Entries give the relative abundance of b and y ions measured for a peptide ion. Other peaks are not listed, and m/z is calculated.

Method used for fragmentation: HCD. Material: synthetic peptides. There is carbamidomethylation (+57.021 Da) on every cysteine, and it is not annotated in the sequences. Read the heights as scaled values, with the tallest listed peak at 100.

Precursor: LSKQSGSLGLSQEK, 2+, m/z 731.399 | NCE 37
147.1128 17 y1
201.1234 9 b2
276.1554 24 y2
329.2183 6 b3
457.2769 31 b4
491.2460 78 y4
604.3301 10 y5
631.3409 7 y12 2+
661.3515 62 y6
674.8570 6 y13 2+
688.3624 6 b7
774.4356 23 y7
861.4677 17 y8
918.4891 37 y9
1005.5211 100 y10
1133.5797 36 y11
1261.6747 7 y12

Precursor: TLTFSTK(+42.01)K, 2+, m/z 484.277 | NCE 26
147.1128 2 y1
215.1390 35 b2
316.1867 7 b3
317.2183 4 y2
377.2107 5 y6 2+
418.2660 5 y3
433.7527 1 y7 2+
505.2980 22 y4
652.3665 27 y5
753.4141 100 y6
866.4982 2 y7

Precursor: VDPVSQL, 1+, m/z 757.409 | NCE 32
215.1026 11 b2
260.1605 21 y2
312.1554 91 b3
347.1925 46 y3
411.2238 28 b4
446.2609 6 y4
498.2558 18 b5
543.3137 100 y5
626.3144 12 b6

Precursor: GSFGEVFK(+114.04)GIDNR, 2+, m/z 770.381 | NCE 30
145.0608 2 b2
175.1190 7 y1
289.1619 45 y2
292.1292 3 b3
349.1506 8 b4
404.1888 26 y3
408.7198 2 y6 2+
478.1932 13 b5
482.2540 9 y7 2+
517.2729 7 y4
531.7881 7 y8 2+
574.2944 87 y5
577.2617 9 b6
596.3094 4 y9 2+
624.8202 12 y10 2+
698.3544 17 y11 2+
724.3301 6 b7
741.8704 6 y12 2+
816.4323 49 y6
963.5007 100 y7
966.4680 14 b8
1023.4894 2 b9
1062.5691 51 y8
1136.5735 4 b10
1191.6117 12 y9
1248.6332 23 y10
1251.6005 4 b11
1395.7015 2 y11

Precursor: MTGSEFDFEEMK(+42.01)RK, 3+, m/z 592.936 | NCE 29
147.1128 2 y1
233.0954 12 b2
303.2139 2 y2
473.3195 2 y3
505.2604 6 y7 2+
562.7739 5 y8 2+
604.3599 5 y4
636.3081 18 y9 2+
700.8294 11 y10 2+
733.4025 8 y5
744.3454 17 y11 2+
772.8561 100 y12 2+
823.3799 81 y13 2+
862.4451 7 y6
1009.5135 8 y7
1124.5405 8 y8
1271.6089 5 y9

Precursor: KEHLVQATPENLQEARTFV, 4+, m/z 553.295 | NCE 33
118.0863 58 y1
254.6475 2 b4 2+
258.1448 7 b2
265.1547 10 y2
303.1714 3 b8 3+
304.1818 6 b5 2+
366.2024 2 y3
368.2110 12 b6 2+
378.5365 3 b10 3+
395.2037 15 b3
403.7296 31 b7 2+
416.5508 2 b11 3+
425.7245 5 y7 2+
454.2534 94 b8 2+
482.2665 4 y8 2+
502.7798 15 b9 2+
508.2878 18 b4
522.3035 14 y4
539.2880 4 y9 2+
567.3011 40 b10 2+
593.3406 62 y5
607.3562 21 b5
624.3226 51 b11 2+
652.3357 2 y11 2+
680.8646 11 b12 2+
722.3832 100 y6
735.4148 9 b6
744.8939 2 b13 2+
806.4519 14 b7
850.4418 55 y7
907.4996 43 b8
963.5258 5 y8
973.5081 2 b17 2+
1077.5687 2 y9
1133.5950 3 b10

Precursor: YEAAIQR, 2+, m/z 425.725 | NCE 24
175.1190 3 y1
293.1132 34 b2
303.1775 5 y2
364.1503 7 b3
416.2616 9 y3
435.1874 2 b4
487.2987 18 y4
558.3358 100 y5
687.3784 22 y6

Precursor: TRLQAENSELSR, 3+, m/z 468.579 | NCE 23
175.1190 7 y1
188.1212 3 y3 2+
250.1530 13 b4 2+
258.1561 10 b2
262.1510 33 y2
285.6715 21 b5 2+
296.1585 12 y5 2+
350.1928 31 b6 2+
353.1799 15 y6 2+
371.2401 9 b3
375.2350 100 y3
407.2143 16 b7 2+
417.7012 2 y7 2+
450.7303 30 b8 2+
453.2198 4 y8 2+
499.2987 58 b4
504.2776 61 y4
515.2516 5 b9 2+
570.3358 68 b5
573.7911 1 y10 2+
591.3097 70 y5
699.3784 60 b6
705.3526 83 y6
813.4213 21 b7
834.3952 7 y7
900.4534 6 b8
905.4323 5 y8
1029.4960 5 b9

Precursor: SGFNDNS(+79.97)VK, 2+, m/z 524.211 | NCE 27
145.0608 23 b2
147.1128 28 y1
246.1812 9 y2
292.1292 20 b3
378.6498 5 y6 2+
406.1721 8 b4
413.1796 6 y3
452.1840 37 y7 2+
480.6948 5 y8 2+
521.1990 5 b5
527.2225 17 y4
642.2495 42 y5
756.2924 100 y6
903.3608 26 y7
960.3823 8 y8

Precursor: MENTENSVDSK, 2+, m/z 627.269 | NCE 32
147.1128 11 y1
234.1448 54 y2
261.0904 80 b2
349.1718 38 y3
375.1333 17 b3
448.2402 13 y4
476.1810 7 b4
497.2278 3 y9 2+
535.2722 22 y5
605.2236 2 b5
649.3151 48 y6
778.3577 40 y7
806.2985 1 b7
879.4054 46 y8
993.4484 100 y9
1122.4910 26 y10

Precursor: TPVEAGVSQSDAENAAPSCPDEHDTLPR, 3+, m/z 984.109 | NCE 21
427.2187 17 b4
498.2558 17 b5
654.3457 33 b7
712.3171 100 y12 2+
1148.9904 33 y21 2+
1227.0353 33 y23 2+
1262.5538 17 y24 2+
1423.6271 33 y12